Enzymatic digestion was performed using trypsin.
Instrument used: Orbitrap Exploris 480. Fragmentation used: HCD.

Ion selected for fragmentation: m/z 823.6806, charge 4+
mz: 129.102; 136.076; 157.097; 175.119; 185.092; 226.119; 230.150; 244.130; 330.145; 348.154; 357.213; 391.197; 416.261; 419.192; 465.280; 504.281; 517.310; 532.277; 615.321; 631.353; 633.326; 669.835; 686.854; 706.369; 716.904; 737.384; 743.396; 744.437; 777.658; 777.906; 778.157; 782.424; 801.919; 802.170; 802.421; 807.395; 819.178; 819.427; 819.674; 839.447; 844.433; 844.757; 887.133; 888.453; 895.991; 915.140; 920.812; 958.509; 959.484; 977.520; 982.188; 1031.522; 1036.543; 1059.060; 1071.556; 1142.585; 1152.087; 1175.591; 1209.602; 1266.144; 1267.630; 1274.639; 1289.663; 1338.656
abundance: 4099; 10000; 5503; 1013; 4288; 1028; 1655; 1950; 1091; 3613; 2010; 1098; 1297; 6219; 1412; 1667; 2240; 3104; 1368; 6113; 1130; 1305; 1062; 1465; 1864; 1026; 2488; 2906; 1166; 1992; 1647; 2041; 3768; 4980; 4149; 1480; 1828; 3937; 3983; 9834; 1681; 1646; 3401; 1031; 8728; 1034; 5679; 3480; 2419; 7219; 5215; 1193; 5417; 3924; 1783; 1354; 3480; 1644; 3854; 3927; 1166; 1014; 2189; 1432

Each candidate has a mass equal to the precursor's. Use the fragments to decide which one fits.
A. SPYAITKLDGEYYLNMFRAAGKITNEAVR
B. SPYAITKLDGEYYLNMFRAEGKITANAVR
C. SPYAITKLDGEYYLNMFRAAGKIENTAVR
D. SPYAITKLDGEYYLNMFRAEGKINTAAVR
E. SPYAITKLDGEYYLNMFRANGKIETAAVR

Answer: D
Matches among the b and y ions: 25 for A, 30 for B, 25 for C, 33 for D and 28 for E.

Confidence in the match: 0.99
Peak annotations: y1 at 175.119 | y4 at 416.261 | y5 at 517.310 | y6 at 631.353 | y7 at 744.437 | y9^2 at 465.280 | y13^2 at 716.904 | y14^2 at 782.424 | y15^2 at 839.447 | y16^2 at 895.991 | y17^2 at 977.520 | y18^2 at 1059.060 | y18^3 at 706.369 | y20^2 at 1152.087 | y21^2 at 1209.602 | y22^2 at 1266.144 | y22^3 at 844.433 | y23^3 at 887.133 | y24^3 at 920.812 | y25^3 at 958.509 | y26^3 at 982.188 | y27^3 at 1036.543 | y27^4 at 777.658 | y28^4 at 801.919 | b2 at 185.092 | b3 at 348.154 | b4 at 419.192 | b5 at 532.277 | b6 at 633.326 | b11 at 1175.591 | b12 at 1338.656 | b12^2 at 669.835 | b21^3 at 807.395 | b22^2 at 1274.639 | b25^3 at 959.484 | b3-H2O at 330.145 | b6-H2O at 615.321 | a2 at 157.097 | a4 at 391.197 | a5 at 504.281 | precursor-H2O^4 at 819.178 | precursor-NH3^4 at 819.427 | TAA-H2O internal at 226.119 | TK internal at 230.150 | TAA internal at 244.130 | KLD internal at 357.213 | imm Y at 136.076 | y27^4+i at 777.906 | y27^4+2i at 778.157 | y28^4+i at 802.170 | y28^4+2i at 802.421 | precursor-NH3^4+i at 819.674